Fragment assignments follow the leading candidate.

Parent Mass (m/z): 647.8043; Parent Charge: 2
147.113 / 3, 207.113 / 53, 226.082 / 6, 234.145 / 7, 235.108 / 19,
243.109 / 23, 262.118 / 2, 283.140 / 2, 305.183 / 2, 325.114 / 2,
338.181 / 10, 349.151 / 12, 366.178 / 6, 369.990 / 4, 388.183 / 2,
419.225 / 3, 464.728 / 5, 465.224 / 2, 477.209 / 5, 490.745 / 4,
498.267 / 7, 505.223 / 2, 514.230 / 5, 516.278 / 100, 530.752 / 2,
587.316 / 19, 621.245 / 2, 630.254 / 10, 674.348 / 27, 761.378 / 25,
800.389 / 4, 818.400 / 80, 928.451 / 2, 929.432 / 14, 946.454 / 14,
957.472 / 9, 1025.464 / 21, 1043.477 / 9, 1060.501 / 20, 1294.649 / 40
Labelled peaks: y1 147.113 | a2 207.113 | y2 234.145 | b2 235.108 | internal NQ 243.109 | internal FN 262.118 | internal APGG 283.140 | y3 305.183 | b3 349.151 | y5 419.225 | y11-H2O²⁺ 464.728 | y11-NH3²⁺ 465.224 | b4 477.209 | y6-H2O 498.267 | y6 516.278 | y12²⁺ 530.752 | y7 587.316 | y8 674.348 | y9 761.378 | y10-H2O 800.389 | y10 818.400 | y11-H2O 928.451 | y11-NH3 929.432 | y11 946.454 | y12-NH3 1043.477 | y12 1060.501
Possible identities:
  SFNQGSSAPGGASK, probability 0.99
Molecular formula: C53H83N17O21 | Monoisotopic mass: 1293.5949 Da | Precursor mass error: -0.7 ppm | Explained intensity: 79% | Bond coverage: 11 of 13 | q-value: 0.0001 | Protein: Isoform 4 of Protein lin-28 homolog B (Lin28b, Q45KJ6-4) | Residues: 20-33 | Organism: Mus musculus

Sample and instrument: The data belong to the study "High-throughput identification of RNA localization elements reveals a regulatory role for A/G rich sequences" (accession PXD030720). Taxonomy: Mus musculus. Protein cleavage by trypsin. These spectra were measured on Q Exactive HF. Note that fragments of known charge are reported as if singly charged.